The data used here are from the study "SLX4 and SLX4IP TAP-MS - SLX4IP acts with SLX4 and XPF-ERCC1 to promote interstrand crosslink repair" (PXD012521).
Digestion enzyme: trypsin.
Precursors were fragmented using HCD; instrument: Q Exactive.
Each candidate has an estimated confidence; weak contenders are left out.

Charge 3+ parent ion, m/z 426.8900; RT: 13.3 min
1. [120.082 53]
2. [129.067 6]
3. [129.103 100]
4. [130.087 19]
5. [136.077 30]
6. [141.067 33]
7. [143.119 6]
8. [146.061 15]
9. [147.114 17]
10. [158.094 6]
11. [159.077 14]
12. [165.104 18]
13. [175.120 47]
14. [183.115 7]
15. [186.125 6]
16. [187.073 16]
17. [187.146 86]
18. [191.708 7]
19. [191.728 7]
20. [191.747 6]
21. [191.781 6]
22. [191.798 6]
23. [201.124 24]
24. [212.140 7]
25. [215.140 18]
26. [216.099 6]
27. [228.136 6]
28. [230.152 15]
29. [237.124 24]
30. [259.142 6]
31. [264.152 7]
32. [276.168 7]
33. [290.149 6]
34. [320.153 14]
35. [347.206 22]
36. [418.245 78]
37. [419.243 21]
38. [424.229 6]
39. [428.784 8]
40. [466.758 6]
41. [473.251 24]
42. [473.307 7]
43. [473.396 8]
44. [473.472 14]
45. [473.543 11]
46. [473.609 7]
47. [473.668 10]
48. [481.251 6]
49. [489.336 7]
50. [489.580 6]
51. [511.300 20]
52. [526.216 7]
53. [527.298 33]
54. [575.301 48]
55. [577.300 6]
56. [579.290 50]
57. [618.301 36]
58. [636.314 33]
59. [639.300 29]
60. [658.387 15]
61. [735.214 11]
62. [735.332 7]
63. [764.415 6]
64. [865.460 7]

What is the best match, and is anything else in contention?
ADINTKW[+31.9898]AATR (90%)

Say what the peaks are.
175.12	y1 +R
276.17	y2 +T
347.21	y3 +A
418.25	y4 +A
636.31	y5 +W[+31.9898]
764.42	y6 +K
865.46	y7 +T
187.07	b2 +AD
158.09	y1-NH3
259.14	y2-NH3
165.10	y3-H2O^2
618.30	y5-H2O
424.23	y7-H2O^2
481.25	y8-H2O^2
159.08	a2

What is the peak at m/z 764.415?
Ion y6 is the peak at m/z 764.415: the last 6 residues (KWAATR), charge 1+.

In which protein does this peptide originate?
Large ribosomal subunit protein eL14 (RPL14, P50914), residues 80 to 90.